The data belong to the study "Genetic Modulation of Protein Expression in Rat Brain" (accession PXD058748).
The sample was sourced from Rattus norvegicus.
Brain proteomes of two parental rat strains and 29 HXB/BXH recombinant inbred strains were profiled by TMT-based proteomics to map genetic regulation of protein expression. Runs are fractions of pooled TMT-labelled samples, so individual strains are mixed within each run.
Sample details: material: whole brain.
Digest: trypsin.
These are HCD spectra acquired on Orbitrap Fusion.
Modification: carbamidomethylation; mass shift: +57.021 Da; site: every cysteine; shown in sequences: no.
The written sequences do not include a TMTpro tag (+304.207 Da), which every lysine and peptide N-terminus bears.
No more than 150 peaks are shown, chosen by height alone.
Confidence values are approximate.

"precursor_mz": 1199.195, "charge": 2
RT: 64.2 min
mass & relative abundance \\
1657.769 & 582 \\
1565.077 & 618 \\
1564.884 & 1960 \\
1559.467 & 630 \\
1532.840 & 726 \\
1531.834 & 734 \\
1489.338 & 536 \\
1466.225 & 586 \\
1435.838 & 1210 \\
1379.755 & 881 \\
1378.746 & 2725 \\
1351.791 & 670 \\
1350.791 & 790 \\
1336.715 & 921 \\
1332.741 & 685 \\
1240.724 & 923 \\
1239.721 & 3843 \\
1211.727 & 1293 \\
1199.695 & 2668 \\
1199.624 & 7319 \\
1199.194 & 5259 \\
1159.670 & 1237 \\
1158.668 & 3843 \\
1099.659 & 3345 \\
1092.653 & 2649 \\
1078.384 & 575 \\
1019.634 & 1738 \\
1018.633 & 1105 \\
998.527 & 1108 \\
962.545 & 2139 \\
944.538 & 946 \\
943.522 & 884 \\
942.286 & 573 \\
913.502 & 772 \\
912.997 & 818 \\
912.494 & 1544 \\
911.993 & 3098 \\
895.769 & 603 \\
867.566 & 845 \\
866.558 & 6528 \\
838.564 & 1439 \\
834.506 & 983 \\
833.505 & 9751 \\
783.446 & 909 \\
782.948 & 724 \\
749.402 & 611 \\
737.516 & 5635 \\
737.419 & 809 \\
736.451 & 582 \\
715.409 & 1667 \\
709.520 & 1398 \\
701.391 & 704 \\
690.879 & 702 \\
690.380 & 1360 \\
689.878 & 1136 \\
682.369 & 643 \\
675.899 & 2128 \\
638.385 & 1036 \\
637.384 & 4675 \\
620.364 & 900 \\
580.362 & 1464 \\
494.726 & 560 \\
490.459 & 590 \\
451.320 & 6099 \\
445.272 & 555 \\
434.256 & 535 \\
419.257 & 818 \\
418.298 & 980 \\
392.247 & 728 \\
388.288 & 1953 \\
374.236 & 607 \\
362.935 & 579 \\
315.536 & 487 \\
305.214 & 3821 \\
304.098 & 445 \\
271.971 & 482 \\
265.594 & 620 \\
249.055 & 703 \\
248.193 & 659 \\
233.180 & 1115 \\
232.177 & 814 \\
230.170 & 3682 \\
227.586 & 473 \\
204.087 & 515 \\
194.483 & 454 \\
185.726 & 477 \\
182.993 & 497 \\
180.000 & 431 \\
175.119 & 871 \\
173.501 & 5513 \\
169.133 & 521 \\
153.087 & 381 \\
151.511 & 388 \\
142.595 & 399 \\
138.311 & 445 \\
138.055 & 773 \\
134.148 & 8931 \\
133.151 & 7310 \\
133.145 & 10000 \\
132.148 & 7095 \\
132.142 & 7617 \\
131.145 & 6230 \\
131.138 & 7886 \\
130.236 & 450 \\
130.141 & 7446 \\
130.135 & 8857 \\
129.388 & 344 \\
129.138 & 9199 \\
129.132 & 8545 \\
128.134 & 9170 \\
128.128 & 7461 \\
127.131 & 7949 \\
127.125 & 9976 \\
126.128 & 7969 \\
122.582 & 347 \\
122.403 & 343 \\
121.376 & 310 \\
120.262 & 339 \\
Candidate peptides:
* KEPEFPVEPVGEK, 99%
Calculated mass: 2396.3773 Da
Bonds covered: 10 of 12
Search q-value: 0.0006
Protein: Rho-associated protein kinase 2 (Rock2, Q62868)
Residues: 1240-1252
Neutral mass: 2396.375 Da
Residues the ladder does not order: P3-E4, P6-V7
Annotation:
mz,ion
133.15,reporter ion
127.13,reporter ion
833.51,y5
129.14,reporter ion
128.13,reporter ion
134.15,reporter ion
130.14,reporter ion
129.13,reporter ion
126.13,reporter ion
127.13,reporter ion
131.14,reporter ion
132.14,reporter ion
128.13,reporter ion
130.14,reporter ion
133.15,reporter ion
132.15,reporter ion
866.56,b2
131.15,reporter ion
451.32,y1
737.52,b1
1199.19,parent++
637.38,y3
1158.67,y8
1239.72,b5
305.21,intact tag
1199.70,parent++ 13C
1092.65,b4
962.55,y6
1564.88,b8
580.36,y2
838.56,a2
709.52,a1
1211.73,a5
1159.67,y8 13C
1435.84,b7
638.39,y3 13C
834.51,y5 13C
944.54,y6-H2O
1240.72,b5 13C
783.45,b8++ 13C
867.57,b2 13C
1531.83,y11
1532.84,y11 13C
782.95,b8++
736.45,y4